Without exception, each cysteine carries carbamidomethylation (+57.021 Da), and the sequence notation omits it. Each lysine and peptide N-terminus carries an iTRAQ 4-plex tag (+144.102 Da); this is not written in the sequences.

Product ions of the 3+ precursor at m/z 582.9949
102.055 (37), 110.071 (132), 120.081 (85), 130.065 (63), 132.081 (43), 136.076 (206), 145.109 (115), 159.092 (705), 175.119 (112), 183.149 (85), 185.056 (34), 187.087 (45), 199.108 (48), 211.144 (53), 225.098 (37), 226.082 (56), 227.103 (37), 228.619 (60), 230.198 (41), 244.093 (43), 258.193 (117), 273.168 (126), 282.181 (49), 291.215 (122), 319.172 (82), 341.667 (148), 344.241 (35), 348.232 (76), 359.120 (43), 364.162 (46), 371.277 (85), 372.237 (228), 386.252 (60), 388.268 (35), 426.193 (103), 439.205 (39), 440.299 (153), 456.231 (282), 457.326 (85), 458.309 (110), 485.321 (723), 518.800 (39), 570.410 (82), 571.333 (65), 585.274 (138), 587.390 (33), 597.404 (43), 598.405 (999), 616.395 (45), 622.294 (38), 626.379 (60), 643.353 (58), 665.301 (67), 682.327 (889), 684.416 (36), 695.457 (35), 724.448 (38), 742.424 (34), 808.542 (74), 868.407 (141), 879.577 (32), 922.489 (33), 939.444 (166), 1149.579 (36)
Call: QVLLPIAWPEHSGR (prob. 99%)
Chemical formula: C78[13C]3H127N22[15N]O20; Matched intensity: 76%; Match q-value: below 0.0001; Protein match: IQ domain-containing protein N (Iqcn, A0A1D5RMD1); Protein positions: 1257-1270; Taxon: Mus musculus; Order taken from the database: S12-G13
Peak annotations: 102.06 imm E; 110.07 imm H; 145.11 whole tag; 159.09 imm W; 175.12 y1; 183.15 int LP-CO; 199.11 int PE-CO; 211.14 int LP; 225.10 int HS; 227.10 int PE; 228.62 y4²⁺; 273.17 b1; 282.18 int PIA; 319.17 y3; 341.67 y6²⁺; 344.24 a2; 364.16 int PEH; 372.24 b2; 426.19 y7-NH3²⁺; 439.21 y4-NH3; 456.23 y4; 457.33 a3; 485.32 b3; 570.41 a4; 585.27 y5; 598.41 b4; 665.30 y6-NH3; 682.33 y6; 695.46 b5; 808.54 b6; 868.41 y7; 879.58 b7; 939.44 y8; 1149.58 y10

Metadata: The biological material was derived from Mus musculus. Sample conditions: material: sperm; itraq mix: Cmtm4 knockout and wild type. Proteolysis was carried out with trypsin. Mass spectrometer used: Q Exactive.